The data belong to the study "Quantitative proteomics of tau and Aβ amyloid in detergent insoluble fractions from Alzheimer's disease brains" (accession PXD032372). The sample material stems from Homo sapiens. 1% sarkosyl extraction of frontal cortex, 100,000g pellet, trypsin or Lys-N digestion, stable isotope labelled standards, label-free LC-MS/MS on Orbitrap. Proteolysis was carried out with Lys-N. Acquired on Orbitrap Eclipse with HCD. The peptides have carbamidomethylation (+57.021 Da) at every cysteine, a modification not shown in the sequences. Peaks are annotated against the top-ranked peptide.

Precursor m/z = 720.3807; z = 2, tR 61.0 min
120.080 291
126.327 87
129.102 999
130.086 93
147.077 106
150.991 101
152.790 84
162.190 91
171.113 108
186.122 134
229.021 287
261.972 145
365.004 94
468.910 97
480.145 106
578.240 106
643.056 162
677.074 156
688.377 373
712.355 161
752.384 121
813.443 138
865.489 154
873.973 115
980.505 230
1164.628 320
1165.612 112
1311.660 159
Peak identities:
mz,ion
688.377,b6
752.384,y6
865.489,y7
980.505,y8
1164.628,y10
1311.660,y11
Assignment: KM[+15.9949]ALDIEIATYR (90%)
Chemical formula: C63H106N16O20S
Precursor mass error: -1.5 ppm
Intensity explained: 26%
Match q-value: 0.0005
Precursor neutral mass: 1438.747 Da
Residues the ladder does not order: A3-L4, E7-R12